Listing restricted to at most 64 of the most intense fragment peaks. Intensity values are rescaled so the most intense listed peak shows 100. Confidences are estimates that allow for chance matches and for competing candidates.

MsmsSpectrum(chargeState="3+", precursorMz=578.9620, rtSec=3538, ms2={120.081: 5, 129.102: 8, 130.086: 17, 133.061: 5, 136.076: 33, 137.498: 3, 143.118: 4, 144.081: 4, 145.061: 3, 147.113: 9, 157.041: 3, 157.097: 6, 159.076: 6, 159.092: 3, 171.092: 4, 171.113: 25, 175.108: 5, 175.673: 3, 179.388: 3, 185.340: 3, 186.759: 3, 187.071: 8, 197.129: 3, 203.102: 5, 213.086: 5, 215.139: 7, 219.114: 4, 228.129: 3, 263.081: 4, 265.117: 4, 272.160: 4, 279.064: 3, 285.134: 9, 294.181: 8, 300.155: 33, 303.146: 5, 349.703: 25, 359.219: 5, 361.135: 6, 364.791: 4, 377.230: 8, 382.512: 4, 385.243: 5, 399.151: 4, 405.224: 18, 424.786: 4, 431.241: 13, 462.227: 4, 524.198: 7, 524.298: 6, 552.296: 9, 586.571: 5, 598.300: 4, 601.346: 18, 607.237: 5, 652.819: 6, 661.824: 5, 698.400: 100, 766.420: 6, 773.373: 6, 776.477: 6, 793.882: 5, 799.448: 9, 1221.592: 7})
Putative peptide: LGEITGSDYTPGLHFK
How sure: 99%
Precursor error: +1.0 ppm; Neutral mass: 1733.864 Da; Stretches of unproven order: L1-G2, G6-D8, G12-L13
Interpreted peaks: immonium F = 120.081, y1-H2O = 129.102, y1-NH3 = 130.086, immonium Y = 136.076, a2 = 143.118, internal-GS = 145.061, y1 = 147.113, internal-TG = 159.076, b2 = 171.113, internal-GE = 187.071, internal-IT-H2O = 197.129, internal-IT = 215.139, internal-YT = 265.117, a3 = 272.160, internal-HF = 285.134, y2 = 294.181, b3 = 300.155, y6++ = 349.703, internal-TGSD = 361.135, internal-PGLH = 405.224, y3 = 431.241, internal-PGLHF = 552.296, y5 = 601.346, y12-H2O++ = 652.819, y12++ = 661.824, y6 = 698.400, b8 = 773.373, y7 = 799.448, y11 = 1221.592

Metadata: Sample origin: Candidatus Thiodictyon syntrophicum str. Cad16. Sample conditions: strain: Cad16T; genome: GCA_002813775.1; material: cells from in situ dialysis bag culture; medium: autotrophic Pfennig's medium II; setting: Lake Cadagno chemocline, in situ. Peptides were produced with trypsin as the protease. The instrument in this experiment was Q Exactive; ions were fragmented by HCD.